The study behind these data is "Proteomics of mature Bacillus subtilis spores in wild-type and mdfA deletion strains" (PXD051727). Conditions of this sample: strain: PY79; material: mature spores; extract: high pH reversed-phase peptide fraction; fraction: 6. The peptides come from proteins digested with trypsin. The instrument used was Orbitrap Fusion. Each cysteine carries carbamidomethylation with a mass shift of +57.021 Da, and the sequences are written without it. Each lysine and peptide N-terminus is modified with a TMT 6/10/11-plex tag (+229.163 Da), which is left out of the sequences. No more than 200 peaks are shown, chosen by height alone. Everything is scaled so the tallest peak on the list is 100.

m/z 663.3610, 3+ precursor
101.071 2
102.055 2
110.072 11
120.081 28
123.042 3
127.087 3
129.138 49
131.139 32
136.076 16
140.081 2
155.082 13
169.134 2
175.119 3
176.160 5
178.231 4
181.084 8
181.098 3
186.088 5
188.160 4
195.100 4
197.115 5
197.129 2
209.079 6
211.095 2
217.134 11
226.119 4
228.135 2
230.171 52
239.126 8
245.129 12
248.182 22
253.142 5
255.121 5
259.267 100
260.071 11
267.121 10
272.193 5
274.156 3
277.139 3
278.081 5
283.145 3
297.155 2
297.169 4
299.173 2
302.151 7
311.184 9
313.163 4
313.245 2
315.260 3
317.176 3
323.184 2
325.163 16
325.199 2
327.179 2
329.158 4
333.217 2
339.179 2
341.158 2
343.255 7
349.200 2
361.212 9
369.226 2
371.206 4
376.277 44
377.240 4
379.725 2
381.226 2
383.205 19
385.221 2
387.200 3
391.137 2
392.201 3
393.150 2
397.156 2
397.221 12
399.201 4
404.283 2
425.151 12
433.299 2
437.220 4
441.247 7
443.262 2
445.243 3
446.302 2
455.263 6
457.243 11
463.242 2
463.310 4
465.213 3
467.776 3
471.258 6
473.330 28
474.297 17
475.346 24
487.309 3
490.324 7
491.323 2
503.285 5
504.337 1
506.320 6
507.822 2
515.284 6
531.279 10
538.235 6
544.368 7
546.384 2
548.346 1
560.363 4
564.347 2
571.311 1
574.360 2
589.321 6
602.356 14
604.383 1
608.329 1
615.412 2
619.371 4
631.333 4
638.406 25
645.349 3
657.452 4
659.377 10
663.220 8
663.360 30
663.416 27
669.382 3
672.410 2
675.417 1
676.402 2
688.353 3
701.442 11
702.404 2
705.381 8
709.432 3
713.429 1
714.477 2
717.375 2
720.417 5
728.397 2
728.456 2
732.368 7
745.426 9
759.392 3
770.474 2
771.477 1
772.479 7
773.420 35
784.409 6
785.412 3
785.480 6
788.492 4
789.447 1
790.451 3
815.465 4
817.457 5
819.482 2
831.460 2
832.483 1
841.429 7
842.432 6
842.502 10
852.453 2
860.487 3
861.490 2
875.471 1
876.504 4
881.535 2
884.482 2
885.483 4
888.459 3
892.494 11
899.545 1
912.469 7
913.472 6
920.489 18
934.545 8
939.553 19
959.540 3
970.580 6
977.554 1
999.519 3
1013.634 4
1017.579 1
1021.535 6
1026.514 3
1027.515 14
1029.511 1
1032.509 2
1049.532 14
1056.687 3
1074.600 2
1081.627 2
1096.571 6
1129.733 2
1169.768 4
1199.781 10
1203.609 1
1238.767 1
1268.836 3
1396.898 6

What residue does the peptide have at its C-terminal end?
The residue is lysine (K).

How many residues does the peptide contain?
13 amino acid residues.

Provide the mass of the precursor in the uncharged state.
Computed: 1987.061 Da. Method: (m/z − 1.00728) × 3.

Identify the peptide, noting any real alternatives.
MLQGNFEPGFYVK
ID confidence: 99%
Next best: none found

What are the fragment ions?
230.171: cleaved tag | 129.138: reporter ion | 376.277: y1 | 773.420: b5 | 131.139: reporter ion | 663.360: p³⁺ | 120.081: imm. F | 638.406: y3 | 475.346: y2 | 939.553: y6 | 920.489: b6 | 474.297: b2 | 136.076: imm. Y | 602.356: b3 | 1049.532: b7 | 892.494: a6 | 842.502: y5 | 659.377: b4 | 745.426: a5 | 361.212: b1 | 302.151: int(PGF) | 1021.535: a7 | 785.480: y4 | 465.213: int(PGFY) | 102.055: imm. E | 101.071: imm. Q | 333.217: a1 | 299.173: int(LQG) | 446.302: a2 | 1032.509: b7-NH3 | 574.360: a3 | 1203.609: b9

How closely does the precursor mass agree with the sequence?
The m/z calculates to 663.3620, so the error is -1.6 ppm.

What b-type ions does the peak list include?
b1, b2, b3, b4, b5, b6, b7 and b9.

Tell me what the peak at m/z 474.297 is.
Identity of m/z 474.297: b2 - the first 2 residues (ML), charge 1+.

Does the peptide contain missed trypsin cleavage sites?
Missed cleavages: none.